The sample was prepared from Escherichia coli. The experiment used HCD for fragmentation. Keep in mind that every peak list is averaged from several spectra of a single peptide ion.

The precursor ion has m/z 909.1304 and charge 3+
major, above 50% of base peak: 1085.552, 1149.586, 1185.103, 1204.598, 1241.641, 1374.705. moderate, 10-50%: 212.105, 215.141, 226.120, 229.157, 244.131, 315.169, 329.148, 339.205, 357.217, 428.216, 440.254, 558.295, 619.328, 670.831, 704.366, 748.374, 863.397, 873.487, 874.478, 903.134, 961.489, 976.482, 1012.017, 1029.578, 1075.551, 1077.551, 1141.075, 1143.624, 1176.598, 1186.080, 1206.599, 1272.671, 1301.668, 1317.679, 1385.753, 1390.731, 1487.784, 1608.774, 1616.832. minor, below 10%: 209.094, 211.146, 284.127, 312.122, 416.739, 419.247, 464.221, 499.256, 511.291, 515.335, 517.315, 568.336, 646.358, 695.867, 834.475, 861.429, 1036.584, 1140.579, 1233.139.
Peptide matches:
  DKLAQFTSLQADLENGVNLEQTIR and a sodium ion in place of a proton (+21.982 Da), position not fixed by the fragments (confidence 99%)
Protein match: Formate acetyltransferase 1 (pflB, P09373)
Location: 196-219
Taxon: Escherichia coli
Ions assigned: 1185.103 is y21 2+, 1085.552 is y19 2+, 1149.586 is y20 2+, 1241.641 is y22 2+, 244.131 is b2, 1012.017 is y18 2+, 226.120 is b2-H2O, 873.487 is y7, 1141.075 is y20-NH3 2+, 339.205 is b3-H2O, 1143.624 is y10, 961.489 is y17 2+, 357.217 is b3, 558.295 is b10-NH3 2+, 215.141 is internal TI, 1029.578 is y9, 903.134 is prec-H2O 3+, 315.169 is y5-NH3 2+, 1385.753 is y12, 1176.598 is y21-NH3 2+, 670.831 is b12 2+, 874.478 is y7 isotope, 1272.671 is y11, 517.315 is y4, 1233.139 is y22-NH3 2+, 646.358 is y5, 1140.579 is y20-H2O 2+, 861.429 is y15 2+, 464.221 is internal QFTS